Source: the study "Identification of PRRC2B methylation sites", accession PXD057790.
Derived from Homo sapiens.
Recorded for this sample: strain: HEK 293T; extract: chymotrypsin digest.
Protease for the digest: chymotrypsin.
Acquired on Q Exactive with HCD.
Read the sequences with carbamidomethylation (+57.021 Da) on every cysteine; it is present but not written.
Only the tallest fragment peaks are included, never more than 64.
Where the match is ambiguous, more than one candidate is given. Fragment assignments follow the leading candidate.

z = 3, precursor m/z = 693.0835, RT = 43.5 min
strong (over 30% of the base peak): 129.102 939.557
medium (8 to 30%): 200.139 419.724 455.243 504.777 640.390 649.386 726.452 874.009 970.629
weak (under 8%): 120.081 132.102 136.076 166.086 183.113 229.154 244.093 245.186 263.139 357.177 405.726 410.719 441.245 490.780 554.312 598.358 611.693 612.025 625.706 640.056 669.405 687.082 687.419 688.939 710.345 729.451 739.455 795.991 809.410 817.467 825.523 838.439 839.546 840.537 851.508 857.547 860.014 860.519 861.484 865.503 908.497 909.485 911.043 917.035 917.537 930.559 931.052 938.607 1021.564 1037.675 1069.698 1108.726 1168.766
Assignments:
939.56 → y17++
455.24 → b9++
200.14 → b2
504.78 → b10++
419.72 → b8++
970.63 → y8
1069.70 → y9
860.52 → y15++
554.31 → b11++
931.05 → y17-NH3++
857.55 → y7
917.54 → b17++ iso1
729.45 → y6
909.49 → b9
1168.77 → y10
244.09 → internal NE
687.42 → precursor-H2O+++ iso1
132.10 → y1
410.72 → b8-H2O++
357.18 → internal LNE
669.41 → y18+++
917.04 → b17++
183.11 → b2-NH3
245.19 → y2
120.08 → b3-H2O++
739.46 → y13++
930.56 → y17-H2O++
911.04 → y16++
687.08 → precursor-H2O+++
838.44 → b8
851.51 → y15-H2O++
688.94 → y12++
Best hit: AKGTEITHAVVIKKLNEIL
Probability correct: 0.99
PTMs: none; Molecular formula: C94H165N25O27; Monoisotopic mass: 2076.2307 Da; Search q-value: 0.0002; Neutral mass: 2076.229 Da; Order not fixed by the main ion series: E5-I6, K14-E17